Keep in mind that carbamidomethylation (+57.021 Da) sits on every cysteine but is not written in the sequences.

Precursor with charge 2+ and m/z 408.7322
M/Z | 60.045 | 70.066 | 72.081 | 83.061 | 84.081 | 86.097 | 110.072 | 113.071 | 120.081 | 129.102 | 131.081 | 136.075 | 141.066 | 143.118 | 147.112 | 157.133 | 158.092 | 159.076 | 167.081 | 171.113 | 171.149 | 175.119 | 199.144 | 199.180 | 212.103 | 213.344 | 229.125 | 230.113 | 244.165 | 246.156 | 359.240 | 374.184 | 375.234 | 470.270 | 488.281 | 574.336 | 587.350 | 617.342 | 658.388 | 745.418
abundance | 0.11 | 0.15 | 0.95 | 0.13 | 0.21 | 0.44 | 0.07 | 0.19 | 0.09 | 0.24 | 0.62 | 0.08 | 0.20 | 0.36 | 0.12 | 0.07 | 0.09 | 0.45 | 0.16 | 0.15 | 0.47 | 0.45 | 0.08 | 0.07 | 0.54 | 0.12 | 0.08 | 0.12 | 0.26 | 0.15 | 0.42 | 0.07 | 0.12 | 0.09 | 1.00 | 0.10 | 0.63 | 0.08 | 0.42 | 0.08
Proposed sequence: ASAVELAR
Reliability: 0.99
Modified residues: none; Calculated monoisotopic mass: 815.4501 Da; Mass error: -0.3 ppm; Intensity explained: 71%; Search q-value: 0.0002; Protein match: VWFA domain-containing protein (DPMN_171106, A0A9D4E0M5); Position in protein: 213-220; Taxon: Dreissena polymorpha
Peak identities: imm. S at 60.045, imm. V at 72.081, imm. L/I at 86.097, a2 at 131.081, b2-H2O at 141.066, AV-CO internal at 143.118, y1-NH3 at 158.092, b2 at 159.076, AV internal at 171.113, y1 at 175.119, b3-H2O at 212.103, b3 at 230.113, y2 at 246.156, y3 at 359.240, y4-H2O at 470.270, y4 at 488.281, y5 at 587.350, y6 at 658.388, y7 at 745.418

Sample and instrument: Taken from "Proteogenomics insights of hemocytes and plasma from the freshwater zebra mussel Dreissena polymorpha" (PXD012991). This sample is of Dreissena polymorpha origin. The peptides result from digestion with trypsin. Mass spectrometer used: Q Exactive.